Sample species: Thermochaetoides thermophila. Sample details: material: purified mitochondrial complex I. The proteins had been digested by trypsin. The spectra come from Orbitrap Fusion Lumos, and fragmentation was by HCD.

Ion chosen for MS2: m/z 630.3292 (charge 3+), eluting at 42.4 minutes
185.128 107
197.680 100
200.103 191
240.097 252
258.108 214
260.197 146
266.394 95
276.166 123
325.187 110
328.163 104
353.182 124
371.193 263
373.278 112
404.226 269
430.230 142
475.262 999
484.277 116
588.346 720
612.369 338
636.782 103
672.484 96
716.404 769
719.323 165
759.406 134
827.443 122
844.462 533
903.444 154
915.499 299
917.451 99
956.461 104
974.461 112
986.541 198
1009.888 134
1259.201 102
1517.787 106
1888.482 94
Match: SSTLQSDLAAAQQLAQTR 99%
Chemical formula: C77H133N25O30
Precursor error: +0.4 ppm
Matched intensity: 70%
Protein's organism: Chaetomium thermophilum
Observed mass: 1887.966 Da
Residues whose order the peaks leave open: S1-D7, L8-A9, T17-R18
Fragment assignments:
  276.17 y2
  404.23 y3
  475.26 y4
  588.35 y5
  716.40 y6
  844.46 y7
  915.50 y8
  986.54 y9
  719.32 b7
  903.44 b9
  827.44 y7-NH3
  258.11 b3-H2O
  371.19 b4-H2O
  956.46 b10-H2O
  185.13 internal-LA
  200.10 internal-AQ
  328.16 internal-AQQ
  430.23 internal-STLQ